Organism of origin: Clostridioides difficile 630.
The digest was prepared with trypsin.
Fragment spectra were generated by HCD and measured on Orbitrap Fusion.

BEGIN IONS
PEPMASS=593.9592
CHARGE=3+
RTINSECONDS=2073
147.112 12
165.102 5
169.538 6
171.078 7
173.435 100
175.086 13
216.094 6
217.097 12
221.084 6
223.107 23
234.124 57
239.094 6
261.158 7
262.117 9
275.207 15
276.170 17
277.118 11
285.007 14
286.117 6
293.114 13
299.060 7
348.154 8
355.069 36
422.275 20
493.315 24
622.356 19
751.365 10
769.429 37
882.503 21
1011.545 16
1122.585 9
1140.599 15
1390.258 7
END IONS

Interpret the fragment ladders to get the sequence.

The precursor has m/z 593.9592 and charge 3+, which gives a neutral mass of 1778.856 Da.

y ladder, read from the C-terminal end, beginning with water plus a proton (19.018):
y1 147.112: +128.094 = K
y2 275.207: +128.095 = K
y3 422.275: +147.068 = F
y4 493.315: +71.040 = A
y5 622.356: +129.041 = E
y6 769.429: +147.073 = F
y7 882.503: +113.074 = L/I
y8 1011.545: +129.042 = E
y9 1140.599: +129.054 = E
What remains between the final y ion and the whole peptide (MH+)? 639.26 = an unresolved gap

Sequence with mass gaps: {639.26}EELFEAFKK. L = Leu or Ile.

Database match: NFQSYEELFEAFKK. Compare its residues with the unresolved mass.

639.26: NFQSY, 639.265 by calculation
Calculated mass 1778.852 Da; observed 1778.856 Da.

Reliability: very strong
Ions assigned:
- y1+, 147.112
- y2+, 275.207
- y3+, 422.275
- y4+, 493.315
- y5+, 622.356
- y6+, 769.429
- y7+, 882.503
- y8+, 1011.545
- y9+, 1140.599
- b2+, 262.117
- y9-H2O+, 1122.585
- y12-NH3++, 751.365
- a2+, 234.124
- internal LF, 261.158
- internal FK, 276.170
- internal FE, 277.118
- internal YE, 293.114
- internal FEA, 348.154